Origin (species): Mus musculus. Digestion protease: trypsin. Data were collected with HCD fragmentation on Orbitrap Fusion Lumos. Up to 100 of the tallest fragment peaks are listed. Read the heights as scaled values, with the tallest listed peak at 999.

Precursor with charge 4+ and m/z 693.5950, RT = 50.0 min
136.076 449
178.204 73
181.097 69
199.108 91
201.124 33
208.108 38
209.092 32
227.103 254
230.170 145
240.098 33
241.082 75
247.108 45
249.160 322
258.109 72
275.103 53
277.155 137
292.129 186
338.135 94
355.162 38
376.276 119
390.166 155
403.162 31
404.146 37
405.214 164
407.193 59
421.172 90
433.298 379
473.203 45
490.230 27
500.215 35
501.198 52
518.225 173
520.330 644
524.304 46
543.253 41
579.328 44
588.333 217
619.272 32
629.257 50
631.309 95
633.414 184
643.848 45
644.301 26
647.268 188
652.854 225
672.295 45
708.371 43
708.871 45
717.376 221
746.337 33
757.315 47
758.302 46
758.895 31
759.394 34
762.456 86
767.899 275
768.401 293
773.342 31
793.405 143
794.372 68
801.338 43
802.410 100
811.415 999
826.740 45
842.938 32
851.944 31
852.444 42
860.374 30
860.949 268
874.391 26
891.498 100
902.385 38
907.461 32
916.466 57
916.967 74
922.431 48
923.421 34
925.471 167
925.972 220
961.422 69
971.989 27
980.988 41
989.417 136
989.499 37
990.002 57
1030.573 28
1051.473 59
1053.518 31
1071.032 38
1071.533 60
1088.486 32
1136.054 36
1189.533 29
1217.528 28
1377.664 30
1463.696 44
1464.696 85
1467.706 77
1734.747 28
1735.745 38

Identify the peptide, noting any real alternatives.
LYQPEYQEVSTEEQREEISGK(+229.16), probability 99%

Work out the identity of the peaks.
ion	m/z
Y immonium	136.08
internal PE-CO	199.11
internal IS	201.12
internal PE-H2O	209.09
internal PE	227.10
intact tag	230.17
internal QE-H2O	240.10
a2	249.16
internal QE	258.11
b2	277.16
internal YQ	292.13
internal QPE	355.16
y1	376.28
internal PEY	390.17
internal EYQ-H2O	403.16
b3	405.21
internal EYQ	421.17
y2	433.30
internal YQPE	518.23
y3	520.33
y7++	524.30
internal EEQR	543.25
y8-H2O++	579.33
y8++	588.33
b5	631.31
y4	633.41
y9-H2O++	643.85
internal PEYQE	647.27
y9++	652.85
y10-H2O++	708.37
y10-H2O++ isotope	708.87
y10++	717.38
internal PEYQEV	746.34
y11-H2O++	758.90
y11-H2O++ isotope	759.39
y5	762.46
y11++	767.90
y11++ isotope	768.40
b6	794.37
y12-H2O++	802.41
y12++	811.42
y13-H2O++	851.94
y13-NH3++	852.44
y13++	860.95
y6	891.50
y14-H2O++	916.47
y14-H2O++ isotope	916.97
b7	922.43
y14++	925.47
y14++ isotope	925.97
y15-NH3++	980.99
y15++	989.50
y15++ isotope	990.00
y7-NH3	1030.57
b8	1051.47
y16++	1071.03
y16++ isotope	1071.53
b20-H2O++	1189.53

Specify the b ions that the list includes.
b2, b3, b5, b6, b7 and b8.

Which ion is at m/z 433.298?
That's y2 at m/z 433.298, in other words the last 2 residues (GK), charge 1+.

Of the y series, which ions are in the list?
y1, y2, y3, y4, y5, y6, y7, y8, y9, y10, y11, y12, y13, y14, y15 and y16.

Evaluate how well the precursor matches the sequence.
The calculated m/z equals 693.5948; accordingly, the error equals +0.3 ppm.